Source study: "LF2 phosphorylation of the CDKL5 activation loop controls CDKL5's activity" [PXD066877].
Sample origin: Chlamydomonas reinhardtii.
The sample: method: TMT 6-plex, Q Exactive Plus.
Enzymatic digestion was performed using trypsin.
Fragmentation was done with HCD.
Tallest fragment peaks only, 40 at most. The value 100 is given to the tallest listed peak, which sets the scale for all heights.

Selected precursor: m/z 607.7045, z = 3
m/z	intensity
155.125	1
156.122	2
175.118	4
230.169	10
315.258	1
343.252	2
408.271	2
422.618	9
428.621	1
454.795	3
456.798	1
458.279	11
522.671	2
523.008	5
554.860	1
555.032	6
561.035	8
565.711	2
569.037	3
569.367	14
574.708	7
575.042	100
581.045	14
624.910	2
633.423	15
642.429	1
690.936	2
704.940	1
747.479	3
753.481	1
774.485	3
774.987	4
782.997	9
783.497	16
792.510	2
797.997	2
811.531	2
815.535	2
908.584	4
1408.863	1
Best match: [TMT6plex]-LDK[TMT6plex]PPS[Phospho]IK[TMT6plex]R [99%]
Modified residues: a TMT 6/10/11-plex tag on the N-terminus, a TMT 6/10/11-plex tag on K3, phosphorylation on S6 and a TMT 6/10/11-plex tag on K8
Monoisotopic mass: 1820.0894 Da
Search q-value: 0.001
Organism: Chlamydomonas reinhardtii
Neutral mass: 1820.092 Da
Order not fixed by the main ion series: P5-K8
Explained peaks:
m/z 175.118: y1
m/z 230.169: tag ion
m/z 315.258: a1
m/z 343.252: b1
m/z 408.271: b3(2+)
m/z 454.795: y6-98(2+)
m/z 456.798: b4(2+)
m/z 458.279: b2
m/z 575.042: precursor-98(3+)
m/z 633.423: y7-98(2+)
m/z 690.936: y8-98(2+)
m/z 811.531: y5-98
m/z 815.535: b3
m/z 908.584: y6-98